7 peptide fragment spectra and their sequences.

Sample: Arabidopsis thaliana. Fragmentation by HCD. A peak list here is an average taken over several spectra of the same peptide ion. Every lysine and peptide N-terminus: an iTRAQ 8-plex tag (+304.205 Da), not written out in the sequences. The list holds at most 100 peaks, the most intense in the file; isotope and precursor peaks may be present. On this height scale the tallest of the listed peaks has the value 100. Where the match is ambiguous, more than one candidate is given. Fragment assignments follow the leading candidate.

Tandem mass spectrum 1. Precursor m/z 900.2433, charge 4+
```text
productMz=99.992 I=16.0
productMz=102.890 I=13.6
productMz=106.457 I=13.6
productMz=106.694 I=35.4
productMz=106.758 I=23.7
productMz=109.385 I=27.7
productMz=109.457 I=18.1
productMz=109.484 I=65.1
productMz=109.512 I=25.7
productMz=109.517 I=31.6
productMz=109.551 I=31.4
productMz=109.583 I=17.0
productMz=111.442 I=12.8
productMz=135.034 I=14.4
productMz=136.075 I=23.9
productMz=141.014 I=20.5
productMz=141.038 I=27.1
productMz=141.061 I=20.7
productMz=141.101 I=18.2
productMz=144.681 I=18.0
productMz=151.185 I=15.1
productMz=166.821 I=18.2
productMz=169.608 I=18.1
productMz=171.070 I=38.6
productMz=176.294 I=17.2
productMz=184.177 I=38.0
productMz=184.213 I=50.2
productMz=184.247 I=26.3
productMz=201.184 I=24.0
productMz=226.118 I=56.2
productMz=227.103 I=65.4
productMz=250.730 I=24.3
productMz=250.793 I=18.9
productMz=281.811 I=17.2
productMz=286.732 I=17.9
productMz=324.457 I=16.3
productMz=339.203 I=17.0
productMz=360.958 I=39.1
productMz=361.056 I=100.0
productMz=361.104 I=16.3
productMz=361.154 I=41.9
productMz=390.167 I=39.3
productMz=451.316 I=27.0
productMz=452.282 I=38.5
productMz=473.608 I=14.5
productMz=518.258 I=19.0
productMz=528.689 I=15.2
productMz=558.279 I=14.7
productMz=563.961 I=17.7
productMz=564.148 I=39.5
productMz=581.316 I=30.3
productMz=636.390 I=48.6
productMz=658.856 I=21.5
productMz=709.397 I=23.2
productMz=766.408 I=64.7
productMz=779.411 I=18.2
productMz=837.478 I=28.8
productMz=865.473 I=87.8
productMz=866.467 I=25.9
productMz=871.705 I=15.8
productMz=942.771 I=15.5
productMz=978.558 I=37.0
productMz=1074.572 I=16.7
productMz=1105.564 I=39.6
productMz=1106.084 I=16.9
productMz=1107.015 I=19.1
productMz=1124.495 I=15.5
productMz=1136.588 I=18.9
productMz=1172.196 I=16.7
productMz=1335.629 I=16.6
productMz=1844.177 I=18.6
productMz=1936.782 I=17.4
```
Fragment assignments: 136.075 (imm Y), 339.203 (internal PQL), 390.167 (internal PEY), 451.316 (y1), 452.282 (b1), 581.316 (b2), 636.390 (y3), 709.397 (b3), 766.408 (b4), 837.478 (a5), 865.473 (b5), 866.467 (b5 isotope), 978.558 (b6), 1136.588 (b8)
Proposed sequence: FEQGVIGTPQLTDSIEIPEYVEVLGQK, 90%
Residues the ladder does not order: G7-T8, P9-L24, G25-Q26

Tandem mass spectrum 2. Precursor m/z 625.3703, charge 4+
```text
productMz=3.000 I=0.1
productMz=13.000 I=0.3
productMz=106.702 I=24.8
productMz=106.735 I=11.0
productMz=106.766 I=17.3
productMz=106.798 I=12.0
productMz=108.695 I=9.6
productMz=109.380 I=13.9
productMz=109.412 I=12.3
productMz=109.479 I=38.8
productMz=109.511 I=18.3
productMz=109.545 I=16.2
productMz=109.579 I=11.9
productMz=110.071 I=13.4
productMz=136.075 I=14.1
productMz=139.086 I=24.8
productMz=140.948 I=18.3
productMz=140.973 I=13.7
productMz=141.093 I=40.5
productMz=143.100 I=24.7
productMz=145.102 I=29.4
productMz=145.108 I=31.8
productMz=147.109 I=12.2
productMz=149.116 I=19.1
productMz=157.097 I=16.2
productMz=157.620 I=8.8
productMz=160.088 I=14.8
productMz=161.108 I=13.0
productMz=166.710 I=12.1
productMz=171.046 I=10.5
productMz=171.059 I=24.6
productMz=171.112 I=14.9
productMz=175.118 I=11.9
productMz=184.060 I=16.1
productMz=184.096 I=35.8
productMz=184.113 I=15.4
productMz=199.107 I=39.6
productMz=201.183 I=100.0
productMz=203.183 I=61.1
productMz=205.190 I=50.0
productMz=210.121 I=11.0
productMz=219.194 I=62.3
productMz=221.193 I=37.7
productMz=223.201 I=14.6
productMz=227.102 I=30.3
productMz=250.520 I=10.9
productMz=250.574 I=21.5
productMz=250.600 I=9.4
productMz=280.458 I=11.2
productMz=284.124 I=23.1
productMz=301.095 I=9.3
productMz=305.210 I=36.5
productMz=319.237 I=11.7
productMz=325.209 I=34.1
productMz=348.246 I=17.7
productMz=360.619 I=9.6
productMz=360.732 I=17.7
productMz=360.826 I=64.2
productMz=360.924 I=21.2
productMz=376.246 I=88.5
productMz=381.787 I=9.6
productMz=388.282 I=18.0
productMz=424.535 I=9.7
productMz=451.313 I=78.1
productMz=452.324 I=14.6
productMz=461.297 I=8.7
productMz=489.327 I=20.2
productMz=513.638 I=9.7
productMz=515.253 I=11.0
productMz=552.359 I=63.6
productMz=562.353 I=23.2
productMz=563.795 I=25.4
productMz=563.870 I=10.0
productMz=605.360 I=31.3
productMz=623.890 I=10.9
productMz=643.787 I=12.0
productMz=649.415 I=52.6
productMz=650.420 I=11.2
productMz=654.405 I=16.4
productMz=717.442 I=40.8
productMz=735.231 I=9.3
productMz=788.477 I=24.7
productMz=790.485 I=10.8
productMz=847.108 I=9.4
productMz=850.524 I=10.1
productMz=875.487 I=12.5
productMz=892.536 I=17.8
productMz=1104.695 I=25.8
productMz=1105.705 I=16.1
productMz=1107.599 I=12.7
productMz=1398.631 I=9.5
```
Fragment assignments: 284.124 (internal PEG), 305.210 (tag ion), 325.209 (y3^2), 348.246 (a1), 376.246 (b1), 451.313 (y1), 452.324 (y1 isotope), 489.327 (b2), 552.359 (y2), 649.415 (y3), 650.420 (y3 isotope), 654.405 (b7^2), 717.442 (b4), 788.477 (b5), 875.487 (b6)
Proposed sequence: ALDLASKPEGTGTPTK, 99%
Residues the ladder does not order: D3-L4, P8-T13

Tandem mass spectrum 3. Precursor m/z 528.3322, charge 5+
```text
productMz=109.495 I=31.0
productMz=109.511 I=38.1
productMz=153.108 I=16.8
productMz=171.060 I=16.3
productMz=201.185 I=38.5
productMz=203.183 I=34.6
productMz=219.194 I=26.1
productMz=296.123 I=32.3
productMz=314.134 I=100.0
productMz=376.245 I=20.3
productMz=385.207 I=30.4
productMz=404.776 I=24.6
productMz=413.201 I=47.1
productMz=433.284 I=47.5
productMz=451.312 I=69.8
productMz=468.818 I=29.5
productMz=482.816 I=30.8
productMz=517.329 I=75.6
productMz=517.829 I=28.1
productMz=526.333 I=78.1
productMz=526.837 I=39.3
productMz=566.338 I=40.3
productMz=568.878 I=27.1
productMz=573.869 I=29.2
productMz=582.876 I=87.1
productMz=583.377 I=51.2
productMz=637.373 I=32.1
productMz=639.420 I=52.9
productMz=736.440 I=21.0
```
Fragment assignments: 296.123 (internal PTD-18), 314.134 (internal PTD), 376.245 (b1), 385.207 (internal VVAD), 404.776 (b2^2), 413.201 (internal PTDV), 433.284 (b3^2), 451.312 (y1), 482.816 (b4^2), 517.329 (b5-18^2), 517.829 (b5-18^2 isotope), 526.333 (b5^2), 526.837 (b5^2 isotope), 566.338 (y2), 573.869 (b6-18^2), 582.876 (b6^2), 583.377 (b6^2 isotope), 637.373 (y3), 639.420 (b7^2), 736.440 (y4)
Proposed sequence: AKGVSLLLPTDVVVADK, 99%
Residues the ladder does not order: L8-V13

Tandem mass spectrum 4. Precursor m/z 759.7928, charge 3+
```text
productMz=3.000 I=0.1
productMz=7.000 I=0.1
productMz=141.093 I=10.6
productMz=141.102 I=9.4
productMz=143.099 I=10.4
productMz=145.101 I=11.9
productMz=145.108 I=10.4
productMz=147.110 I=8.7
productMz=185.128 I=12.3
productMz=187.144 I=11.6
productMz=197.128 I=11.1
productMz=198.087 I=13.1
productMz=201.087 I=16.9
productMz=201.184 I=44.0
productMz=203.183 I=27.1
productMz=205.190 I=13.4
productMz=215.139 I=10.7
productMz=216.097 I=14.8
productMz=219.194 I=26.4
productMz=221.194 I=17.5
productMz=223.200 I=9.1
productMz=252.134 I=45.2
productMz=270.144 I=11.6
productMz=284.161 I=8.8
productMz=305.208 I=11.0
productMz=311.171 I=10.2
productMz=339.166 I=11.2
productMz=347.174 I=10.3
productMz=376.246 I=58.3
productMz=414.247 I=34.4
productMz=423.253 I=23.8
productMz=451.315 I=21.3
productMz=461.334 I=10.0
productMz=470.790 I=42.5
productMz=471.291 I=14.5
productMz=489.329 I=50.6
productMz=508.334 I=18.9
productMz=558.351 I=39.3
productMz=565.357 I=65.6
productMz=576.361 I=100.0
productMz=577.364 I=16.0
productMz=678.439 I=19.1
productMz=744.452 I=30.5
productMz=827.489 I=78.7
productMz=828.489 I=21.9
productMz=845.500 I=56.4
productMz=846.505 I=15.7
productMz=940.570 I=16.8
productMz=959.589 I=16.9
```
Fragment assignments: 185.128 (internal LA), 187.144 (internal TL-28), 197.128 (internal TL-18), 198.087 (internal NT-18), 201.087 (internal AE), 215.139 (internal TL), 216.097 (internal NT), 252.134 (internal PAT-18), 270.144 (internal PAT), 305.208 (tag ion), 376.246 (b1), 451.315 (y1), 461.334 (a2), 489.329 (b2), 508.334 (y2), 558.351 (b3-18), 565.357 (y3), 576.361 (b3), 577.364 (b3 isotope), 678.439 (y4), 744.452 (b5), 827.489 (b6-18), 828.489 (b6-18 isotope), 845.500 (b6), 846.505 (b6 isotope), 940.570 (b7-18)
Proposed sequence: ALSPATLLAELNTIGGK, 99%
Residues the ladder does not order: P4-A5, L7-T13

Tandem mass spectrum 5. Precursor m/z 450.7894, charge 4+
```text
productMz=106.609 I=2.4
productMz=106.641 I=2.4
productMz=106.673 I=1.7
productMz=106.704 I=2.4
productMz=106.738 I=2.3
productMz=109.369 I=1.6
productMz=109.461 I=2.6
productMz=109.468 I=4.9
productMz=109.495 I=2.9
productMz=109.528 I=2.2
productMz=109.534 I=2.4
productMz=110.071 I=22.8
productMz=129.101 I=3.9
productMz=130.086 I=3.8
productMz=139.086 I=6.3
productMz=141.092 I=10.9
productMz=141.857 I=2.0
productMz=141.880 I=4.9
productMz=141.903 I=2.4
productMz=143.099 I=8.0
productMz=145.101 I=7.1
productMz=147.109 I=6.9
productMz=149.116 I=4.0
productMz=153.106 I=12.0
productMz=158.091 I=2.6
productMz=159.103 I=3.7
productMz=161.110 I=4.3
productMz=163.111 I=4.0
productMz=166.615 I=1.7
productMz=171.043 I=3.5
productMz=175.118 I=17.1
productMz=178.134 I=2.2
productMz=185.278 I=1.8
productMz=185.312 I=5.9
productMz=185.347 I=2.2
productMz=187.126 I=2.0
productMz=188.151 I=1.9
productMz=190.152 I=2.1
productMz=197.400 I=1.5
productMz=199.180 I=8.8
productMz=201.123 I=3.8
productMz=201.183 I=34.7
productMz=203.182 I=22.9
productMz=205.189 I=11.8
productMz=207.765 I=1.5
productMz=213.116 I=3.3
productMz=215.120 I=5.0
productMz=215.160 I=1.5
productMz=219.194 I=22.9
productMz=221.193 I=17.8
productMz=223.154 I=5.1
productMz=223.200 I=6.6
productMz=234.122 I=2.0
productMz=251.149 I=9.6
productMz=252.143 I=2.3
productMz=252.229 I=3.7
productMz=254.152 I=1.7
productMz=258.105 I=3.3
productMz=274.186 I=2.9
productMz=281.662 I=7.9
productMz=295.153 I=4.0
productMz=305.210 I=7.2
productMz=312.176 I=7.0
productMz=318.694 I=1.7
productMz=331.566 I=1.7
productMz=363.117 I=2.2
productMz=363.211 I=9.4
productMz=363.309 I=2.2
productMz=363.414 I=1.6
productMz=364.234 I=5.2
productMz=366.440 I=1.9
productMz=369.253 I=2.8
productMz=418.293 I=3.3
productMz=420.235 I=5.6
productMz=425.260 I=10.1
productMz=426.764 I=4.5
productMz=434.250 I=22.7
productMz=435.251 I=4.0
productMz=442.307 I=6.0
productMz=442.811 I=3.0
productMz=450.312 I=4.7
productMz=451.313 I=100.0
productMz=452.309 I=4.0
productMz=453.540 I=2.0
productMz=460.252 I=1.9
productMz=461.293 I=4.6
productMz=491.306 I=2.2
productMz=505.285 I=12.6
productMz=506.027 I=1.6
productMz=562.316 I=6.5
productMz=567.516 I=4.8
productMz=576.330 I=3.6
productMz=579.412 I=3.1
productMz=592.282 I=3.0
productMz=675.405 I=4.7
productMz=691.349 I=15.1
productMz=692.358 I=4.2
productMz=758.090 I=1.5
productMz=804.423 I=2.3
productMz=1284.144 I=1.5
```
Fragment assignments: 305.210 (tag ion), 434.250 (b1), 435.251 (b1 isotope), 442.307 (y2^2), 442.811 (y2^2 isotope), 505.285 (b2), 576.330 (b3), 675.405 (b7^2), 691.349 (b4), 692.358 (b4 isotope), 804.423 (b5)
Proposed sequence: EAADLIKK, 90%
Residues the ladder does not order: none

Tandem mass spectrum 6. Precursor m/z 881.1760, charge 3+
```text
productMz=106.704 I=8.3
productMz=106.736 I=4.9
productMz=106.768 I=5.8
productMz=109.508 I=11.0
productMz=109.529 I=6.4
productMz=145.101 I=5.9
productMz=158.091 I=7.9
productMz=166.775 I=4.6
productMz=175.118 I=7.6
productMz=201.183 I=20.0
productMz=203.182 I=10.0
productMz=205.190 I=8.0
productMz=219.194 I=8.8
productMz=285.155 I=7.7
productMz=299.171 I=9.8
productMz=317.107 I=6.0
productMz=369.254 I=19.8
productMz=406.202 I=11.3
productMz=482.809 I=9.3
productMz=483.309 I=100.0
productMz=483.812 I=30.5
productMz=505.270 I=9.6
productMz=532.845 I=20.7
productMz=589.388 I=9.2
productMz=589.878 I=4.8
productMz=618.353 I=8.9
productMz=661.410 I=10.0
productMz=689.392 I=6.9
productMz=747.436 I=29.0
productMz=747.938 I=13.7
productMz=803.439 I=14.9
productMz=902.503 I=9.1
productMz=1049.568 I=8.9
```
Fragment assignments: 158.091 (y1-17), 175.118 (y1), 285.155 (internal VNA), 299.171 (internal NAL), 317.107 (internal SND), 369.254 (b1^2), 406.202 (y4), 483.309 (b3^2), 483.812 (b3^2 isotope), 505.270 (y5), 532.845 (b4^2), 589.388 (b5^2), 618.353 (y6), 689.392 (y7), 747.436 (b8^2), 747.938 (b8^2 isotope), 803.439 (y8), 902.503 (y9), 1049.568 (y10)
Proposed sequence: KLDVLSNDVFVNALVSSGR, 99%
Residues the ladder does not order: L2-D3, S6-D8, S16-G18

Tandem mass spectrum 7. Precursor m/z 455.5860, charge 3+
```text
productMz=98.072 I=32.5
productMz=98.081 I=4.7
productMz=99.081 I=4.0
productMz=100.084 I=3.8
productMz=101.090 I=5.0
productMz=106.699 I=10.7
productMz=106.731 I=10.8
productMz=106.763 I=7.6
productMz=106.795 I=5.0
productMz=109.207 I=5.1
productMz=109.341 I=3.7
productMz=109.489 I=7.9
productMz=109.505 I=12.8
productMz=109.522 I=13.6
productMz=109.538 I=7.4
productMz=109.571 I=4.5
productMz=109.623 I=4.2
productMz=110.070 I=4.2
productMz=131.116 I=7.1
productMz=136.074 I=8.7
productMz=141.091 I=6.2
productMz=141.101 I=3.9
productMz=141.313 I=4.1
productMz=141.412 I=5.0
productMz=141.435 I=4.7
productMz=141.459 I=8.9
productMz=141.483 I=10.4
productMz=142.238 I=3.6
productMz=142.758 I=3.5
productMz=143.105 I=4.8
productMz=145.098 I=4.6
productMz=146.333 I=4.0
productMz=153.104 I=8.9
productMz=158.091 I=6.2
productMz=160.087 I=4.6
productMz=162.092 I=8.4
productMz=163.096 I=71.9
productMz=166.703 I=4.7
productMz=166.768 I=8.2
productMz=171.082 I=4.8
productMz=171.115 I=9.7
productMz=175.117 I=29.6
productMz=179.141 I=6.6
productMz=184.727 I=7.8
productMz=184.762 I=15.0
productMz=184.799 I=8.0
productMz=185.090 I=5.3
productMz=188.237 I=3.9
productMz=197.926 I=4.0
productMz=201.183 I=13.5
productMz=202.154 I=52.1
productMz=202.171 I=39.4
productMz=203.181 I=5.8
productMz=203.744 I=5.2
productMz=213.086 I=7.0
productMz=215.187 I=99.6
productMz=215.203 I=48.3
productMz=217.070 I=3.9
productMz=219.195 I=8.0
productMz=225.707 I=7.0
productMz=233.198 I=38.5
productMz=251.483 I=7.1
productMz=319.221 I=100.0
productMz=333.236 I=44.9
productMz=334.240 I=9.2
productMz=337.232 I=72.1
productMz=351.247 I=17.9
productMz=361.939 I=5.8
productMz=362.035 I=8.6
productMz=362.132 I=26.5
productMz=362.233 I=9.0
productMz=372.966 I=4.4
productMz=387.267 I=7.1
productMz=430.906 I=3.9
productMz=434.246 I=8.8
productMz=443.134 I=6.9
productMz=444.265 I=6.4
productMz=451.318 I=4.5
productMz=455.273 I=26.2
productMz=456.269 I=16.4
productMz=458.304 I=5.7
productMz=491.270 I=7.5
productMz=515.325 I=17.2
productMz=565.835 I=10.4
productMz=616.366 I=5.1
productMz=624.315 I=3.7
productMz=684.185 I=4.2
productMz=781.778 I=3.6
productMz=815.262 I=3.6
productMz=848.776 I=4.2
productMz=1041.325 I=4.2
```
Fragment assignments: 158.091 (y1-17), 175.117 (y1), 387.267 (y3), 434.246 (b1), 458.304 (y4), 491.270 (b2), 515.325 (y5), 616.366 (y6)
Proposed sequence: EGGGGSTGAIVR, 90%
Residues the ladder does not order: G3-S6, I10-V11